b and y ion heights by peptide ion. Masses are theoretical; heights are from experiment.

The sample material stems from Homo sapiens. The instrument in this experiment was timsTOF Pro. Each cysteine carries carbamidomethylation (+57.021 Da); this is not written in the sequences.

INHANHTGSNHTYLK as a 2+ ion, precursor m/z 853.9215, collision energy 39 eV
365.19 / 100 = b3, 524.31 / 77 = y4, 687.33 / 77 = b6, 423.26 / 68 = y3, 919.46 / 68 = y8
1020.51 / 64 = y9, 661.37 / 62 = y5, 1342.65 / 53 = y12, 932.43 / 45 = b9, 775.41 / 35 = y6
788.38 / 35 = b7, 1157.57 / 35 = y10, 550.27 / 33 = b5, 1271.61 / 18 = y11, 845.40 / 15 = b8

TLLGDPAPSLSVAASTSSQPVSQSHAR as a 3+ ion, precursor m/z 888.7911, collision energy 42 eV
215.14 / 100 = b2, 1225.62 / 67 = y25++, 441.23 / 65 = y8++, 1083.05 / 44 = y22++, 685.34 / 43 = y6
686.33 / 35 = y13++, 1169.08 / 33 = y24++, 385.24 / 31 = b4, 668.36 / 31 = b7, 881.46 / 29 = y8
784.41 / 27 = y7, 500.27 / 17 = b5

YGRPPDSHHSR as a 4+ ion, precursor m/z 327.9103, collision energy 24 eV
399.21 / 100 = y3, 268.64 / 44 = y4++, 262.15 / 34 = y2, 738.33 / 33 = y6, 369.67 / 30 = y6++
312.15 / 27 = y5++, 536.27 / 27 = y4, 623.30 / 12 = y5, 377.19 / 5 = b3, 835.38 / 5 = y7

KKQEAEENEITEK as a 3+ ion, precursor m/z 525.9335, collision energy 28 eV
619.33 / 100 = y5, 490.29 / 67 = y4, 862.42 / 63 = y7, 357.69 / 61 = b6++, 543.76 / 54 = b9++
385.26 / 53 = b3, 293.17 / 49 = b5++, 733.37 / 49 = y6, 422.21 / 46 = b7++, 843.42 / 46 = b7
257.20 / 40 = b2, 377.20 / 38 = y3, 585.34 / 36 = b5, 479.24 / 36 = b8++, 1086.51 / 36 = b9
1199.59 / 35 = b10, 276.16 / 34 = y2, 714.38 / 32 = b6, 957.46 / 21 = b8, 600.30 / 20 = b10++
724.35 / 19 = y12++, 514.30 / 16 = b4, 596.27 / 7 = y10++, 991.46 / 7 = y8

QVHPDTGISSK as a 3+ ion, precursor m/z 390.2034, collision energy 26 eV
321.18 / 100 = y3, 434.26 / 43 = y4, 339.66 / 26 = b6++, 491.28 / 26 = y5, 707.36 / 26 = y7
735.34 / 24 = b7, 365.19 / 24 = b3, 804.41 / 18 = y8, 462.25 / 11 = b4, 234.14 / 10 = y2
678.32 / 10 = b6, 592.33 / 9 = y6

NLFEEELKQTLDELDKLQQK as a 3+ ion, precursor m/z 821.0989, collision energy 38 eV
872.52 / 100 = y7, 850.48 / 93 = y14++, 793.94 / 89 = y13++, 375.20 / 69 = b3, 322.71 / 67 = y5++
915.00 / 65 = y15++, 644.41 / 63 = y5, 558.80 / 62 = y9++, 665.86 / 61 = y11++, 516.31 / 60 = y4
979.53 / 60 = y16++, 759.44 / 52 = y6, 1117.58 / 52 = y18++, 909.44 / 51 = b15++, 1174.12 / 50 = y19++
615.34 / 48 = y10++, 795.39 / 45 = b13++, 851.93 / 45 = b14++, 973.49 / 45 = b16++, 1044.05 / 44 = y17++
1158.09 / 44 = b19++, 403.23 / 43 = y3, 1094.06 / 41 = b18++, 1232.62 / 41 = b10, 228.13 / 38 = b2
633.29 / 38 = b5, 1030.03 / 38 = b17++, 1330.72 / 35 = y11, 501.28 / 33 = y8++, 1003.51 / 32 = b8
380.22 / 31 = y6++, 729.89 / 31 = y12++, 1116.59 / 31 = y9, 1458.78 / 31 = y12, 436.76 / 26 = y7++
504.25 / 25 = b4, 875.41 / 23 = b7, 762.33 / 22 = b6, 673.35 / 21 = b11++, 1001.56 / 21 = y8
1131.57 / 21 = b9, 1229.67 / 21 = y10, 502.26 / 9 = b8++, 616.81 / 9 = b10++

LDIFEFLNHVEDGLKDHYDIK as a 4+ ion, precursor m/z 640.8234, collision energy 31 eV
1036.51 / 100 = y17++, 375.22 / 98 = y3, 784.89 / 87 = y13++, 679.34 / 77 = b11++, 1110.04 / 69 = y18++
459.74 / 69 = y7++, 716.36 / 69 = y12++, 538.29 / 60 = y4, 544.79 / 60 = y9++, 395.69 / 56 = y6++
841.91 / 56 = y14++, 675.35 / 49 = y5, 971.99 / 48 = y16++, 260.20 / 40 = y2, 489.27 / 40 = b4
1031.55 / 39 = y8, 618.31 / 38 = b5, 229.12 / 32 = b2, 1088.57 / 31 = y9, 790.37 / 30 = y6
918.47 / 29 = y7, 602.30 / 24 = y10++, 666.83 / 24 = y11++, 1332.64 / 24 = y11, 342.20 / 22 = b3
765.38 / 19 = b6, 1151.04 / 19 = b19++, 1166.58 / 19 = y19++, 1203.60 / 18 = y10, 898.45 / 8 = y15++

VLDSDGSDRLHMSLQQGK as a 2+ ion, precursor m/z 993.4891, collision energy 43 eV
332.19 / 100 = y3, 791.41 / 88 = y7, 530.25 / 70 = b5, 460.25 / 47 = y4, 660.37 / 26 = y6

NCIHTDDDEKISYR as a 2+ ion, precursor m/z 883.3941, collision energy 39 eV
910.46 / 100 = y7, 856.33 / 68 = b7, 338.18 / 65 = y2, 795.44 / 65 = y6, 425.21 / 58 = y3
525.22 / 34 = b4, 1241.56 / 34 = y10, 275.08 / 32 = b2, 1378.62 / 31 = y11, 388.16 / 30 = b3
971.35 / 28 = b8, 741.30 / 18 = b6, 1100.39 / 14 = b9

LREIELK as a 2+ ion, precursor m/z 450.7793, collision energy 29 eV
641.36 / 100 = b5, 399.24 / 42 = b3, 754.45 / 38 = b6, 512.32 / 33 = b4, 631.37 / 29 = y5
389.24 / 29 = y3, 502.32 / 26 = y4, 260.20 / 26 = y2, 787.47 / 9 = y6

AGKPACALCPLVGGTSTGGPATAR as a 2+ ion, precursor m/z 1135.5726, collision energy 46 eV
572.32 / 100 = y6, 1341.71 / 88 = y15, 629.34 / 73 = y7, 769.40 / 66 = b8, 1238.64 / 47 = b12
656.32 / 17 = b7

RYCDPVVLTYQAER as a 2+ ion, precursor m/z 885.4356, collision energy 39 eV
595.23 / 100 = b4, 890.42 / 69 = b7, 767.37 / 62 = y6, 1003.50 / 55 = b8, 1104.55 / 52 = b9
1290.67 / 27 = y11, 791.35 / 25 = b6, 1175.64 / 23 = y10

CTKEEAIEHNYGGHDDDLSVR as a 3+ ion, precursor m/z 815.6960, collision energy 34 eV
478.73 / 100 = y8++, 688.30 / 96 = b11++, 813.85 / 95 = b14++, 1028.45 / 89 = y18++, 519.22 / 88 = b4
606.77 / 85 = b10++, 507.24 / 74 = y9++, 716.81 / 70 = b12++, 549.75 / 59 = b9++, 648.27 / 56 = b5
390.18 / 55 = b3, 963.93 / 52 = y17++, 361.22 / 51 = y3, 871.37 / 48 = b15++, 1098.49 / 46 = b9
1233.55 / 46 = y11, 819.38 / 44 = y7, 704.36 / 38 = y6, 807.35 / 29 = y14++, 986.39 / 29 = b17++
1013.46 / 29 = y9, 1042.93 / 29 = b18++, 1092.50 / 27 = y19++, 474.30 / 24 = y4, 589.33 / 15 = y5
863.89 / 13 = y15++